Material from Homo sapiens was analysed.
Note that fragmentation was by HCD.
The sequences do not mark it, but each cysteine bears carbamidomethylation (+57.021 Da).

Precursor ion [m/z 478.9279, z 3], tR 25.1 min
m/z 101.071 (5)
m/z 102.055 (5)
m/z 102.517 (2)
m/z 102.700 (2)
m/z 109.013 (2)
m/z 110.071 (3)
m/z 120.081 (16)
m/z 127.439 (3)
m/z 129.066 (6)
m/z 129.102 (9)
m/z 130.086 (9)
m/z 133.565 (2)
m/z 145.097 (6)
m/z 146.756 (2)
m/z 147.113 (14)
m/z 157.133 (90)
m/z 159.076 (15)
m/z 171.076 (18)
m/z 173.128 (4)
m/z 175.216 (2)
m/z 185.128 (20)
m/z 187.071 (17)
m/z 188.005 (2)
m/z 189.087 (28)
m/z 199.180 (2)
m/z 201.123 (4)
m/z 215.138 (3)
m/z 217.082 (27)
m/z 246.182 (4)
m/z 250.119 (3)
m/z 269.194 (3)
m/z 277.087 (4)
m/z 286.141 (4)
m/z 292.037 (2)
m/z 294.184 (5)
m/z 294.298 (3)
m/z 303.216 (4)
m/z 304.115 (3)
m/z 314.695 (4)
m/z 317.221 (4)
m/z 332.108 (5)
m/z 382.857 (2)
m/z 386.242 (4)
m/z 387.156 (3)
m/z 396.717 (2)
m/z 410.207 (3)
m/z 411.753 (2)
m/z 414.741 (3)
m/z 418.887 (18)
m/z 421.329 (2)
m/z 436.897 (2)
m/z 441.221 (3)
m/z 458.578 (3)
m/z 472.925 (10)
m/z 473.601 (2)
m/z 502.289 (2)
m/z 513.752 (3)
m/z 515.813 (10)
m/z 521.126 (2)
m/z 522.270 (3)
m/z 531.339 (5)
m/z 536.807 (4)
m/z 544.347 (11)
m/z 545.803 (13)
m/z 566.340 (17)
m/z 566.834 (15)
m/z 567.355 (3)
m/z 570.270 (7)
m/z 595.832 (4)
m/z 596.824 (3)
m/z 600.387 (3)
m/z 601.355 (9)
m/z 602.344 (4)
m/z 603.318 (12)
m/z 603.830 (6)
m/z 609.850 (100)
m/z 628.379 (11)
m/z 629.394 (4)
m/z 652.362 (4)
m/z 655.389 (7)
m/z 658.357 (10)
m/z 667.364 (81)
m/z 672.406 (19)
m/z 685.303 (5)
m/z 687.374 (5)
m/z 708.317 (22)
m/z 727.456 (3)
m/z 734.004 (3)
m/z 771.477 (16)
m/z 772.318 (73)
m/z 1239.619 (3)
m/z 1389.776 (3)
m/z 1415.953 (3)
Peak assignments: y1 147.113, y2 303.216, y5 628.379, y5^2 314.695, y6 727.456, y8^2 515.813, y9^2 566.340, y10^2 609.850, y11^2 667.364, b2 217.082, b3 304.115, b6 708.317, y1-H2O 129.102, y1-NH3 130.086, y11-H2O^2 658.357, b4-H2O 387.156, a2 189.087, precursor-H2O^3 472.925, Imm-E 102.055, Imm-F 120.081
Call: TDSTFRVPVERK 99%
Mods: none
Elemental formula: C62H103N19O20
Calculated mass: 1433.7627 Da
Intensity explained: 41%
Backbone bonds with an ion: 8 of 11
From protein: Ceruloplasmin (CP, P00450)
Organism: Homo sapiens